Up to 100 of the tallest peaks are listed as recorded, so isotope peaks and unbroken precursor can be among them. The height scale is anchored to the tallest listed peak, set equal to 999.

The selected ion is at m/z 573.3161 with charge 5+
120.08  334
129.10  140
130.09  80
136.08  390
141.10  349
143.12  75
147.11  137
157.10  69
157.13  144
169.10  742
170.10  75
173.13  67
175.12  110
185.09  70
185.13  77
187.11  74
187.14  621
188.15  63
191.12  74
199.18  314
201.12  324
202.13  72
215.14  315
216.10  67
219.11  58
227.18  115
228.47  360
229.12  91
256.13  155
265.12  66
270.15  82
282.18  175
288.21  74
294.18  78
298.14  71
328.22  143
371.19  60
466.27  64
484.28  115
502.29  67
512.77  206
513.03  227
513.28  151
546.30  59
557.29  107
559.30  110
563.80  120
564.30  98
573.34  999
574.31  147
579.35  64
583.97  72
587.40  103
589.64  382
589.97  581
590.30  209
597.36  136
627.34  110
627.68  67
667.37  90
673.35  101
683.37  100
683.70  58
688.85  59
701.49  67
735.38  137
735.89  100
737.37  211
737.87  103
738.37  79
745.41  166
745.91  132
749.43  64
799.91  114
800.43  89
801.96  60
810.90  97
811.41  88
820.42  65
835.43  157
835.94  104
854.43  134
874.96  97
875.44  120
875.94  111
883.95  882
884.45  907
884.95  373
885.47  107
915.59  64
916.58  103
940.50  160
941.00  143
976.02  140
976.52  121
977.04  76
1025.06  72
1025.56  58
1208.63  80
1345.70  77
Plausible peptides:
1. TLLISSLSPALPAEHLEDRLFHQFK: very high, 99%
Modified residues: none; Backbone bonds with an ion: 12 of 24; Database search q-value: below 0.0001; Measured neutral mass: 2861.544 Da; Order not shown by the fragments: T1-L2, I4-S8, H15-F21, H22-Q23
What each peak is: 120.08 Imm-F, 129.10 y(1)-H2O, 130.09 y(1)-NH3, 147.11 y(1), 187.14 a(2), 188.15 a(2) M+1, 215.14 b(2), 256.13 int. SPA, 282.18 int. PAL, 294.18 y(2), 298.14 int. PAE, 328.22 b(3), 557.29 y(13)+++, 559.30 y(4), 589.64 y(14)+++, 589.97 y(14)+++ M+1, 590.30 y(14)+++ M+2, 597.36 b(6)-H2O, 627.34 y(15)+++, 627.68 y(15)+++ M+1, 683.37 y(17)+++, 735.38 y(11)++, 735.89 y(11)++ M+1, 799.91 y(12)++, 835.43 y(13)++, 874.96 y(14)-H2O++, 875.44 y(14)-NH3++, 875.94 y(14)-NH3++ M+1, 883.95 y(14)++, 884.45 y(14)++ M+1, 884.95 y(14)++ M+2, 940.50 y(15)++, 941.00 y(15)++ M+1, 976.02 y(16)++, 976.52 y(16)++ M+1

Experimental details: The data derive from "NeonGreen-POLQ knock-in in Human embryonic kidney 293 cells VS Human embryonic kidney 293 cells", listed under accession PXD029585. Taxonomy: Homo sapiens. The sample: strain: HEK-293T; material: nuclear extract; extract: mNeonGreen-Trap immunoprecipitation. Cleaved with trypsin. Data were collected with HCD fragmentation on Orbitrap Exploris 480.